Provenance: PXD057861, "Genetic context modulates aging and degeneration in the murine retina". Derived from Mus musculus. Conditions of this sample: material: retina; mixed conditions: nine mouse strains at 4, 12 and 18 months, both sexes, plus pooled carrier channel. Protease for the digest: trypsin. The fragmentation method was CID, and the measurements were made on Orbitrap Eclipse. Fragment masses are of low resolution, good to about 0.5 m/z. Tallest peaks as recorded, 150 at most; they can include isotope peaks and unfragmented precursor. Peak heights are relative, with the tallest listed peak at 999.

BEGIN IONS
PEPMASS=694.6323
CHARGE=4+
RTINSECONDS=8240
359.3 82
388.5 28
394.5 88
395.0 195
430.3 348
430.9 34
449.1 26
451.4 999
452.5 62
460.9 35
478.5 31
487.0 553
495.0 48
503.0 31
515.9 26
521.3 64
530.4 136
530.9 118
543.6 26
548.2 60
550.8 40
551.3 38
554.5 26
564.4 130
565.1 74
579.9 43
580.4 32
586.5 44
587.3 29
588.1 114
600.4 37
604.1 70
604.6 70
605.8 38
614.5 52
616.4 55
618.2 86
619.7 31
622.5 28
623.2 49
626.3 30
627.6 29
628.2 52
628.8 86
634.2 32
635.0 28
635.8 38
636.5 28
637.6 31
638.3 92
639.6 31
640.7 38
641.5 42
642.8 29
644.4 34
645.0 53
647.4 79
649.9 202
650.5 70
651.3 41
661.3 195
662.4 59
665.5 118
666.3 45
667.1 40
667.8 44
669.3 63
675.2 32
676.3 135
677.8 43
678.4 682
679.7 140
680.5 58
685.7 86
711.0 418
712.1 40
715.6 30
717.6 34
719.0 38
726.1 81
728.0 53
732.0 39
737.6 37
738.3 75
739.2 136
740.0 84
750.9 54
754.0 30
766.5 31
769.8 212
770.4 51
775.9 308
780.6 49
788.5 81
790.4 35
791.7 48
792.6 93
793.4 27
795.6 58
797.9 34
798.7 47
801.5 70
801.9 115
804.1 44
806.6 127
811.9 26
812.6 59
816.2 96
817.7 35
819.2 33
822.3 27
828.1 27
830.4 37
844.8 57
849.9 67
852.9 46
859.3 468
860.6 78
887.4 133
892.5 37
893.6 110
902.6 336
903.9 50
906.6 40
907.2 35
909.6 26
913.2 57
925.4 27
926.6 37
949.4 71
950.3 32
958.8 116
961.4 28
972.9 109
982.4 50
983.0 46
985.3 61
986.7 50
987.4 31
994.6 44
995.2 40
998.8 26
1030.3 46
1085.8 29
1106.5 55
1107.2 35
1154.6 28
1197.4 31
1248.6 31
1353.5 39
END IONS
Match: [TMTpro]-NGQLAAISDFVGEDELFTLK[TMTpro]
Conf.: 0.99
Alternatives: -
PTMs: a TMTpro tag on the N-terminus and a TMTpro tag on K20
Precursor error: +0.5 ppm
Share of listed intensity explained: 46%
Cleavages seen: 13 of 19
Peak assignments:
ion	m/z
y1	451.4
y2	564.4
y3	665.5
y4	812.6
y8++	649.9
y9++	678.4
y11++	801.9
y13++	902.6
y14++	958.8
b4++	359.3
b5	788.5
b5++	395.0
b6++	430.3
b7++	487.0
b8++	530.4
b10++	661.3
b11++	711.0
b12++	739.2
y11-H2O++	792.6
y13-H2O++	893.6
y12++ or b6	859.3
y1 iso1	452.5
y3 iso1	666.3